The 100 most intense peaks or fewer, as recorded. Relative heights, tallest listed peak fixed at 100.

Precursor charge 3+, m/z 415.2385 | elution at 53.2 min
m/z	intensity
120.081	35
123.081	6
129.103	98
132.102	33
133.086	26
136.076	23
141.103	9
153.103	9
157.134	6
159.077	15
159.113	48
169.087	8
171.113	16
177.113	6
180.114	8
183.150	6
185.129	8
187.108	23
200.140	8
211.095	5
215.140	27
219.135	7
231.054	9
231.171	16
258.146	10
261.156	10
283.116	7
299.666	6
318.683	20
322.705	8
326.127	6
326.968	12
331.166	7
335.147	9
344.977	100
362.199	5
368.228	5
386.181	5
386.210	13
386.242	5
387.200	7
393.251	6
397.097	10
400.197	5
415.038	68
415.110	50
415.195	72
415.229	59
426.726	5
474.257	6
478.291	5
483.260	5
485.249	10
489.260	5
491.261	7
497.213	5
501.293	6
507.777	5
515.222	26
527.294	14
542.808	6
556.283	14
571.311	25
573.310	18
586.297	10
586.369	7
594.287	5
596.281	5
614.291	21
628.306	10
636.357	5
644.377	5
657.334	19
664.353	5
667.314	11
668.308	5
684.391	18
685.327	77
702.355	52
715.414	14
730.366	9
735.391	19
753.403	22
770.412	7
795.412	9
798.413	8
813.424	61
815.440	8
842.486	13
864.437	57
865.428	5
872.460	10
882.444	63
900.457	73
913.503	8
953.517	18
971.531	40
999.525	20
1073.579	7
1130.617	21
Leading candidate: IENRDVAKSVL (probable, 85%)
Molecular formula: C53H94N16O18
Monoisotopic mass: 1242.6932 Da
Precursor error: +0.4 ppm
Share of listed intensity explained: 6%
Cleavages seen: 6 of 10
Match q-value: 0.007
Taxon: Homo sapiens
Observed mass: 1242.694 Da
Peak assignments: 132.102 is y1, 231.171 is y2, 501.293 is y9(2+), 1130.617 is y10, 628.306 is b5, 798.413 is b7, 215.140 is a2

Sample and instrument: Sample origin: Homo sapiens. Experimental condition: material: lung tumor tissue; clinical group: non-small cell lung carcinoma; extract: MHC class I immunoprecipitation (W6/32), eluted peptides. Measurement was carried out with no protease digestion. Source instrument: orbitrap.